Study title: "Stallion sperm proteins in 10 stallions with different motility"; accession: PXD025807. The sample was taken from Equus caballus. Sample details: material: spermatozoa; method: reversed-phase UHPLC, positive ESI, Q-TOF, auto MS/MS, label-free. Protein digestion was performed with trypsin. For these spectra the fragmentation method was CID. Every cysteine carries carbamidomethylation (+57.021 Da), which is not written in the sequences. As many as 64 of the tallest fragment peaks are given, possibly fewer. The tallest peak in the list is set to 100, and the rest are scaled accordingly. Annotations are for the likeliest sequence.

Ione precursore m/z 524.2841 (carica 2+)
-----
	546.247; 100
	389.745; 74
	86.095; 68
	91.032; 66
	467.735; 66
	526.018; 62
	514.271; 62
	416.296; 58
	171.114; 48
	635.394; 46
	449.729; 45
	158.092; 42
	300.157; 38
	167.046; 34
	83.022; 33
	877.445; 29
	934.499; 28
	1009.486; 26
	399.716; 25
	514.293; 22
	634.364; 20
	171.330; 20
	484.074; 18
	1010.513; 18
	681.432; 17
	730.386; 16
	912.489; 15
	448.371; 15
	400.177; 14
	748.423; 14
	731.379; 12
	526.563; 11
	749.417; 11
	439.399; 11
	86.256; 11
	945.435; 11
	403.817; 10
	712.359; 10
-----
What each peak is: y3 +LKR = 416.30; y5 +MS = 634.36; y6 +N = 748.42; y7 +E = 877.45; y8^2 +G = 467.74; b2 +LG = 171.11; b3 +E = 300.16; y1-17 = 158.09; y6-18 = 730.39; y6-17 = 731.38; imm. L/I = 86.10
Leading candidate: LGENMSLKR (prob. 0.98)
PTMs: none; Bond coverage: 5 of 8; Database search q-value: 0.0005; Neutral mass: 1046.554 Da